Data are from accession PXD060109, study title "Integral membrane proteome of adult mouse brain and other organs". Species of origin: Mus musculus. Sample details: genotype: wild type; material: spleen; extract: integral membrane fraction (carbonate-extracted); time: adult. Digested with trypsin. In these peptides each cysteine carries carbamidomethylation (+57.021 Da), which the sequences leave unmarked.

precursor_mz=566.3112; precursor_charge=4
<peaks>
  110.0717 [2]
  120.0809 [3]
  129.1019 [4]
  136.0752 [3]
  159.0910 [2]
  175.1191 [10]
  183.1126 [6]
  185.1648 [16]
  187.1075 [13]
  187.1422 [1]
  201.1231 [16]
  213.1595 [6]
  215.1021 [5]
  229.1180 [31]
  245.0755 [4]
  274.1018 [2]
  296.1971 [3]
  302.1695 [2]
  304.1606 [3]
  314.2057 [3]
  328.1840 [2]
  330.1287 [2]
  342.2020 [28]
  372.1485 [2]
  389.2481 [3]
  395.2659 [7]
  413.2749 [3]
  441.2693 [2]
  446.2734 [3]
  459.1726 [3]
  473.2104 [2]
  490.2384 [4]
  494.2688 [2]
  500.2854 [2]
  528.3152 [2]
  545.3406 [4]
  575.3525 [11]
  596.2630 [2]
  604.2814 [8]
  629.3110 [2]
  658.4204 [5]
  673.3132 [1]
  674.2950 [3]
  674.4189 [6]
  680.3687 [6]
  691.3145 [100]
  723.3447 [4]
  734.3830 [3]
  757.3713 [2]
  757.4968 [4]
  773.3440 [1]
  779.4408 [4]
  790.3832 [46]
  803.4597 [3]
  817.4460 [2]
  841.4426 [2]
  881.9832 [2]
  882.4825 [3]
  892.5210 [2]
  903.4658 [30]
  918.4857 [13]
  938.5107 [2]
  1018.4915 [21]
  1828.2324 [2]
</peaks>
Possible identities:
  IGDTIEFRGPNGLLVYQGKGK: highly likely, 90%
Modified residues: none
Precursor error: -0.5 ppm
Intensity explained: 10%
Backbone bonds with an ion: 7 of 20
From protein: NADH-cytochrome b5 reductase 3 (Cyb5r3, Q9DCN2)
Residues: 136-156
Protein's organism: Mus musculus
Measured neutral mass: 2261.216 Da
Fragment assignments:
m/z 389.2481: y4
m/z 680.3687: y6 +YQ
m/z 779.4408: y7 +V
m/z 892.5210: y8 +L
m/z 817.4460: y15++
m/z 881.9832: y16++ +E
m/z 938.5107: y17++ +I
m/z 629.3110: b6
m/z 129.1019: y1-H2O
m/z 187.1075: y2-NH3
m/z 500.2854: y5-NH3
m/z 120.0809: immonium F
m/z 136.0752: immonium Y
m/z 882.4825: y16++ 13C
Likely co-fragmented peptide: LDLVSNWER (2+, m/z 566.29): y1 175.1191, b2 229.1180, y2 304.1606, b3 342.2020, b4 441.2693, y3 490.2384, y4 604.2814, y5 691.3145, y6 790.3832, y7 903.4658, y8 1018.4915